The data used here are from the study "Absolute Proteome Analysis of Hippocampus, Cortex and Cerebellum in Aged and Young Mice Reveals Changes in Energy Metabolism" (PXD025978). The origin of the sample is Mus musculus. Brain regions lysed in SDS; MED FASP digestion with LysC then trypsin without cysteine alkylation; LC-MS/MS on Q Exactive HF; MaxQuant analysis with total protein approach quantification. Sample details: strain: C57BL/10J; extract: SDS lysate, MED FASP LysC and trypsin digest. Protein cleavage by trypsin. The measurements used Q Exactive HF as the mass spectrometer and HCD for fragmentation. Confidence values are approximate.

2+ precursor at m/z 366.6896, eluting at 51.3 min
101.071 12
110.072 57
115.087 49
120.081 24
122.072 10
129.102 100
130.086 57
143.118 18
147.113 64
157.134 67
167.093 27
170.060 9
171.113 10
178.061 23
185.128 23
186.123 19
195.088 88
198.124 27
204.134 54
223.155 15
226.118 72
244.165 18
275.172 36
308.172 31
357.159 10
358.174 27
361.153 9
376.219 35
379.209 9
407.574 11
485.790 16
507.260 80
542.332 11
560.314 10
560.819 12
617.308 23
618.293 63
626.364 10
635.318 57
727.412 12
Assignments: y1 +K at 147.113 | y2 +G at 204.134 | y3 +A at 275.172 | y4 +T at 376.219 | y5 +M at 507.260 | y6 +Q at 635.318 | b2 +PQ at 226.118 | b3 +M at 357.159 | y1-H2O at 129.102 | y1-NH3 at 130.086 | y2-H2O at 186.123 | y6-H2O at 617.308 | y6-NH3 at 618.293 | a2 at 198.124 | p-NH3^2 at 358.174 | internal-QMT at 361.153 | imm(Q) at 101.071
Suggested sequence: PQMTAGK, 99%
Formula: C30H53N9O10S | Monoisotopic mass: 731.3636 Da | Precursor mass error: +1.4 ppm | Explained intensity: 57% | Bonds covered: 6 of 6 | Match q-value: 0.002 | Neutral mass: 731.365 Da | Peptide ends: one end was not made by the enzyme | Residues whose order the peaks leave open: none